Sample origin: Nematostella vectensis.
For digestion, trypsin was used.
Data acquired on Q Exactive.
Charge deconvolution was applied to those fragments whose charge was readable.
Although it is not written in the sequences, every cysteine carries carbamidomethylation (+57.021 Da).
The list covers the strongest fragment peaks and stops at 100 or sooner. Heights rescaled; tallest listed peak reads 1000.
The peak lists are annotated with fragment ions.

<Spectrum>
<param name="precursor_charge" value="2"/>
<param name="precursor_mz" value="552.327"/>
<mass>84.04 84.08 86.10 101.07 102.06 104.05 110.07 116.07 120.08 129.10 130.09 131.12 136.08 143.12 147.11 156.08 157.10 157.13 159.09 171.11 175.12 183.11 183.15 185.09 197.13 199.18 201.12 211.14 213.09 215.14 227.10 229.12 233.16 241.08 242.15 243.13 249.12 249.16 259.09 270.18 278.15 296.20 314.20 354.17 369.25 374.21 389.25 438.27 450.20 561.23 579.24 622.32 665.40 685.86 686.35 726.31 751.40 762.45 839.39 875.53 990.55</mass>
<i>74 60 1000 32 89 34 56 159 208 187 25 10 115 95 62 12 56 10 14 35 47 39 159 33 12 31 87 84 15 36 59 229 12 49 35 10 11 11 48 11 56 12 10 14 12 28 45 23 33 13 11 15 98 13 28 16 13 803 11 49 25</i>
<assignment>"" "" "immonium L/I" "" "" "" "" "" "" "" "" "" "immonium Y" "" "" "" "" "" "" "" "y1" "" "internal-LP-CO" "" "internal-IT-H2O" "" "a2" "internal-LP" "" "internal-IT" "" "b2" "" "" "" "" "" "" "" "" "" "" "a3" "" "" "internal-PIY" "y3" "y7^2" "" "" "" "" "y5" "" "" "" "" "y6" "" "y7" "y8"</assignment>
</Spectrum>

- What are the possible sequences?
  - LDLPIYITR (confidence 99%)

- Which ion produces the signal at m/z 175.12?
  The peak at m/z 175.12 is the ion y1, which here means the last residue (R), charge 1+.

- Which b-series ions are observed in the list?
  b2.

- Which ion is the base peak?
  You are looking at immonium L/I at m/z 86.10, which corresponds to the immonium ion of leucine or isoleucine.

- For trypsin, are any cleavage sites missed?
  Zero.